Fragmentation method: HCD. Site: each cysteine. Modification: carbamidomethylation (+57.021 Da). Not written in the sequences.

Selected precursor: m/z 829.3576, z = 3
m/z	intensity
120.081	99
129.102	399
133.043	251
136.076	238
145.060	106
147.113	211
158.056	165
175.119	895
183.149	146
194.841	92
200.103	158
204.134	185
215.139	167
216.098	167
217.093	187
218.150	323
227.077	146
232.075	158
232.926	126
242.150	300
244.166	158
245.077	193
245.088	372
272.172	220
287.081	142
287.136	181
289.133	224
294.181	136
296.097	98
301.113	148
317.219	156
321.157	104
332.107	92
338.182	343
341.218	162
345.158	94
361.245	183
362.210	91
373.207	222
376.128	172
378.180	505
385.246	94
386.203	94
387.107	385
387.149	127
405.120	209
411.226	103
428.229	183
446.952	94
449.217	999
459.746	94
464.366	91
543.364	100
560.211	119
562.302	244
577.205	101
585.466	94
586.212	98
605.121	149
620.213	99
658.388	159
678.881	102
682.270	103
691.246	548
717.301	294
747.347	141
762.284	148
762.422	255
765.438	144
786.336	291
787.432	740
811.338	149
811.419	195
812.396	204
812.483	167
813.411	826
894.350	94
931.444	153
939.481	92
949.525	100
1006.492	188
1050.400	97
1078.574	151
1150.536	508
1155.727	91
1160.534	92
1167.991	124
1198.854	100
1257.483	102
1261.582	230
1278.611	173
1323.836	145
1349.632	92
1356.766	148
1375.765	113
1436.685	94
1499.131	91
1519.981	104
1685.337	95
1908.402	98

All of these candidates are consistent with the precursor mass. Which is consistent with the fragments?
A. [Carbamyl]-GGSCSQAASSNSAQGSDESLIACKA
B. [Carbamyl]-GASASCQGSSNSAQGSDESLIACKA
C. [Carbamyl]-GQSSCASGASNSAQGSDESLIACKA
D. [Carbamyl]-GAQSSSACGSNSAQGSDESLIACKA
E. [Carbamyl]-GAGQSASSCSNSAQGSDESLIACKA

Candidate A. How many b and y ions does each candidate match? 17 for A, 13 for B, 11 for C, 11 for D and 11 for E.

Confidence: near certain
Peak identities:
* 218.150 = y2
* 378.180 = y3
* 449.217 = y4
* 562.302 = y5
* 762.422 = y7
* 1006.492 = y9
* 1150.536 = y11
* 1278.611 = y12
* 1349.632 = y13
* 1436.685 = y14
* 158.056 = b2
* 245.088 = b3
* 405.120 = b4
* 620.213 = b6
* 691.246 = b7
* 762.284 = b8
* 1050.400 = b11
* 1261.582 = y12-NH3
* 227.077 = b3-H2O
* 387.107 = b4-H2O
* 217.093 = a3
* 287.136 = internal SQA
* 332.107 = internal SDE
* 345.158 = internal IAC
* 376.128 = internal CSQ
* 385.246 = internal SLIA
* 133.043 = imm(C(cam))